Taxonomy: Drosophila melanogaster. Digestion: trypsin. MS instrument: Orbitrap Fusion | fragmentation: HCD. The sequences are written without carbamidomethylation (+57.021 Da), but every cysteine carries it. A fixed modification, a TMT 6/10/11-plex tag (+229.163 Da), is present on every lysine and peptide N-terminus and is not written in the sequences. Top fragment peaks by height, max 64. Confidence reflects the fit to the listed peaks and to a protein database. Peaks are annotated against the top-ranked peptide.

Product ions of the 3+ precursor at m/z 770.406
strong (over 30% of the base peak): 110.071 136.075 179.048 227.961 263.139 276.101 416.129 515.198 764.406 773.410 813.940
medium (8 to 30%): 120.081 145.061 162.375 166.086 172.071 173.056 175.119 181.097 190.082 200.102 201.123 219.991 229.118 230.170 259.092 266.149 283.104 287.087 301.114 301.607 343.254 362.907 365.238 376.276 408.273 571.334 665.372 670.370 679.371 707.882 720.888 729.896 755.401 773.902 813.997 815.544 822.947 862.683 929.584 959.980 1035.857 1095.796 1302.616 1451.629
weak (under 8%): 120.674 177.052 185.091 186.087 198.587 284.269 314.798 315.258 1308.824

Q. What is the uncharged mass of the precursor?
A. With 1.00728 as the proton mass, (m/z − 1.00728) × 3 = 2308.196 Da.

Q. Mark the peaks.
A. 179.048 (y1 +C) | 276.101 (y2 +P) | 764.406 (y6) | 343.254 (b1 +L) | 815.544 (b3 +KD) | 408.273 (b3++) | 929.584 (b4 +N) | 571.334 (b6++ +PD) | 679.371 (b8++ +SE) | 729.896 (b9++ +T) | 773.410 (b10++ +S) | 822.947 (b11++ +V) | 670.370 (b8-H2O++) | 720.888 (b9-H2O++) | 813.940 (b11-H2O++) | 315.258 (a1) | 136.075 (imm Y) | 230.170 (cleaved tag)

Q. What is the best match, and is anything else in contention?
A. LKDNPDSETSVLLYPC
Conf.: very high

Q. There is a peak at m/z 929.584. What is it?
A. m/z 929.584 represents b4, namely the first 4 residues (LKDN), charge 1+.

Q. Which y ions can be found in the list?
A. y1, y2 and y6.

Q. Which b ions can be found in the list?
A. b1, b3, b4, b6, b8, b9, b10 and b11.

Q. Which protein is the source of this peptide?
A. Laminin subunit alpha (LanA, Q00174), residues 1085 to 1100 (shared; other genes: 1).